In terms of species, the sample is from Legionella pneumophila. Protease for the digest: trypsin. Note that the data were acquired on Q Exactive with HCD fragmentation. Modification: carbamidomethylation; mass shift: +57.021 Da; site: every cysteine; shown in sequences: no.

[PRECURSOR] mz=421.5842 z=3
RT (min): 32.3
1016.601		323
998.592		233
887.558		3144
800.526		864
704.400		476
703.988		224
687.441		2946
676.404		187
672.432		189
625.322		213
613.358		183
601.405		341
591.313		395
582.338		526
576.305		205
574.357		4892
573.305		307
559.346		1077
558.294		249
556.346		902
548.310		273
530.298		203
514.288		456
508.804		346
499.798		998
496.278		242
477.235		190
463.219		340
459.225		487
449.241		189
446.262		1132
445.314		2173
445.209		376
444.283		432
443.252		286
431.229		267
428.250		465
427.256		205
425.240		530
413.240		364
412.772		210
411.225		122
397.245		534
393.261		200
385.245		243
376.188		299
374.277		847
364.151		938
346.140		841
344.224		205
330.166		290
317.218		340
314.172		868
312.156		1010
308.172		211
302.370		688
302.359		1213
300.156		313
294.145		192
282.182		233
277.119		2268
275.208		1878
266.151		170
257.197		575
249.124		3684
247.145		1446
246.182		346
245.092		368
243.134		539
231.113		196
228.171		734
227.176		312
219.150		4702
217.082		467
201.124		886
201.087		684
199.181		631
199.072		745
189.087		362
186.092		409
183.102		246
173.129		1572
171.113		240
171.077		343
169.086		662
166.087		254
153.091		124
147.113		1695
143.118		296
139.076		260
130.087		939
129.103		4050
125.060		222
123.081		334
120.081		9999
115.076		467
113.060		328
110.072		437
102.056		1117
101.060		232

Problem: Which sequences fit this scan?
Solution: VFESLIEAVKK (0.99)

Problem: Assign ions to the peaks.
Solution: 147.113: y1; 275.208: y2; 374.277: y3; 445.314: y4; 574.357: y5; 687.441: y6; 344.224: y6^2+; 800.526: y7; 887.558: y8; 444.283: y8^2+; 1016.601: y9; 508.804: y9^2+; 582.338: y10^2+; 247.145: b2; 376.188: b3; 463.219: b4; 576.305: b5; 129.103: y1-18; 130.087: y1-17; 257.197: y2-18; 556.346: y5-18; 998.592: y9-18; 499.798: y9-18^2+; 445.209: b4-18; 558.294: b5-18; 219.150: a2; 548.310: a5; 143.118: int(AV-28); 171.113: int(AV); 173.129: int(SL-28); 189.087: int(ES-28); 199.072: int(ES-18); 199.181: int(LI-28); 201.087: int(EA); 201.124: int(SL); 217.082: int(ES); 227.176: int(LI); 228.171: int(VK); 243.134: int(IE); 249.124: int(FE-28); 277.119: int(FE); 300.156: int(EAV); 312.156: int(ESL-18); 314.172: int(IEA); 330.166: int(ESL); 346.140: int(FES-18); 364.151: int(FES); 413.240: int(IEAV); 427.256: int(LIEA); 428.250: int(EAVK); 443.252: int(ESLI); 477.235: int(FESL); 102.056: Imm-E; 120.081: Imm-F

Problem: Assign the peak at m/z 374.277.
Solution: For m/z 374.277, the assignment is y3: the last 3 residues (VKK), charge 1+.

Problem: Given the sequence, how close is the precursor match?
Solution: Calculated m/z: 421.5833; error: +2.0 ppm.

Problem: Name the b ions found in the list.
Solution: b2, b3, b4 and b5.

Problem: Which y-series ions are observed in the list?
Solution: y1, y2, y3, y4, y5, y6, y7, y8, y9 and y10.